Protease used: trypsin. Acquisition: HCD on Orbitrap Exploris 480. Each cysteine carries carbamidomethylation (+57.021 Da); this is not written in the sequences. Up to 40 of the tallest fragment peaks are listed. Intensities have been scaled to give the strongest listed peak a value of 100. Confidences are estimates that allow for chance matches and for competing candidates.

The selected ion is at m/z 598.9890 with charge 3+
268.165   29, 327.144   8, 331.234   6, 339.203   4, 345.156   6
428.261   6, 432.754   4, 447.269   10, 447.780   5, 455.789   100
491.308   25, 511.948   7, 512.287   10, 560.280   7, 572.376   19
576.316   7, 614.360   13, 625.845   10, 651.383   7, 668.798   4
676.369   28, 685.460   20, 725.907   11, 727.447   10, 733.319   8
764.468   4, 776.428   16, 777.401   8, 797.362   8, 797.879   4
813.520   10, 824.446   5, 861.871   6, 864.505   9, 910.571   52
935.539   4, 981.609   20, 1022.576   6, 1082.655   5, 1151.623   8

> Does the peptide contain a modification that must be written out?
Nope.

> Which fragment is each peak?
428.26: y4
614.36: y6 +SV
727.45: y7 +L
864.51: y8 +H
432.75: y8++
935.54: y9 +A
1022.58: y10 +S
1151.62: y11 +E
576.32: y11++
625.85: y12++ +V
676.37: y13++ +T
725.91: y14++ +V
776.43: y15++ +T
345.16: b3 +GWT
327.14: b3-H2O

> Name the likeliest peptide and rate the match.
GWTVTVESAHLSVGPVR
ID confidence: 99%
Likely interfering peptide: LTAPQLGAIAIK (2+, m/z 598.37): y3 331.23, y6 572.38, y7 685.46, y8 813.52, y9 910.57, y10 981.61, y11 1082.66